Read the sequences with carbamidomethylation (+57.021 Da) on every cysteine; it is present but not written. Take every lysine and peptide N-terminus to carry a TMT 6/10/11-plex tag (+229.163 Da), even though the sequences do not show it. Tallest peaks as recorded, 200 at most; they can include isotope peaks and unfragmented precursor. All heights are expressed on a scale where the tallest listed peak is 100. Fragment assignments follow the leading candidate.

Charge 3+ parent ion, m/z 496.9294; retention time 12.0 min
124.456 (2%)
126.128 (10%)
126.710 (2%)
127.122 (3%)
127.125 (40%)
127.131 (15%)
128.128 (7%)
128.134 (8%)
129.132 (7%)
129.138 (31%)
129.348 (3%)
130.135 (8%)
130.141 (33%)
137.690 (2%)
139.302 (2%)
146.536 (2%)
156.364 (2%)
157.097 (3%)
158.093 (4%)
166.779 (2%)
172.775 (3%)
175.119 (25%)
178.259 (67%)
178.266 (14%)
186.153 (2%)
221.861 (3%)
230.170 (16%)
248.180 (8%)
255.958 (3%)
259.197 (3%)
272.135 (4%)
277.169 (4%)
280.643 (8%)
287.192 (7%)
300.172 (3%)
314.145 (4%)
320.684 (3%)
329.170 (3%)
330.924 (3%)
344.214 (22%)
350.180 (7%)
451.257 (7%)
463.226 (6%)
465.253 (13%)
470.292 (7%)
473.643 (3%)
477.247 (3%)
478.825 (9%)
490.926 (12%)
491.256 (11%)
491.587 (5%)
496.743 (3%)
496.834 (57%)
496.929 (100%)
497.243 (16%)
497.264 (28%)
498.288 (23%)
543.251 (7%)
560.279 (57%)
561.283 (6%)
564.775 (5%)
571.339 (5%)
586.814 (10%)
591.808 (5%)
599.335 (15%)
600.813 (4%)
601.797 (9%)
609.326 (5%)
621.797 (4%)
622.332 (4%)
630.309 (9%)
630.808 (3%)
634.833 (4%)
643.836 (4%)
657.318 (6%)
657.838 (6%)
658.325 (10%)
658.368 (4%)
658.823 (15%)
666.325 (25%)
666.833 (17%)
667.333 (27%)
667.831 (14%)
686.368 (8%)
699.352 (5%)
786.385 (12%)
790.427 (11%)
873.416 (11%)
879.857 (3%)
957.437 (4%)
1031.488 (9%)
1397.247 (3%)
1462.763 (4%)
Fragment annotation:
175.119  y(1)
463.226  y(4)
560.279  y(5)
280.643  y(5)^2+
601.797  y(12)^2+
287.192  b(1)
344.214  b(2)
599.335  b(5)
686.368  b(6)
465.253  b(8)^2+
600.813  b(11)^2+
657.838  b(12)^2+
158.093  y(1)-NH3
272.135  y(2)-NH3
543.251  y(5)-NH3
699.352  y(6)-NH3
350.180  y(6)-NH3^2+
786.385  y(7)-NH3
873.416  y(8)-NH3
1031.488  y(10)-NH3
564.775  y(11)-NH3^2+
591.808  b(11)-H2O^2+
259.197  a(1)
571.339  a(5)
658.368  a(6)
490.926  prec-H2O^3+
496.929  prec^3+
230.170  cleaved tag
126.128  reporter ion
127.122  reporter ion
127.125  reporter ion
127.131  reporter ion
128.128  reporter ion
128.134  reporter ion
129.132  reporter ion
129.138  reporter ion
130.135  reporter ion
130.141  reporter ion
491.256  prec-H2O^3+ M+1
491.587  prec-H2O^3+ M+2
497.264  prec^3+ M+1
561.283  y(5) M+1
Rank 1: GGPGTSSRPSSNR - almost certain
Modified residues: only the fixed ones; Chemical formula: C56[13C]4H102N21[15N]O22; Calculated monoisotopic mass: 1487.7644 Da; Error: +1.4 ppm; Matched intensity: 57%; Backbone bonds with an ion: 8 of 12; Protein match: Vimentin (Vim, G3HHR3); Taxon: Cricetulus griseus; Cleavage: one end was not made by the enzyme; Residues whose order the peaks leave open: P3-T5, S7-R8

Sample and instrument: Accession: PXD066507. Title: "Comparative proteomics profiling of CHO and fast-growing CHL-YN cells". This sample is of Cricetulus griseus origin. The sample: tmt channels: CHO-K1-IgG cells, CHL-YN-IgG cells, lung tissue (triplicates); fraction: 24. enzyme=trypsin. The fragmentation method was HCD, and the measurements were made on Orbitrap Fusion Lumos.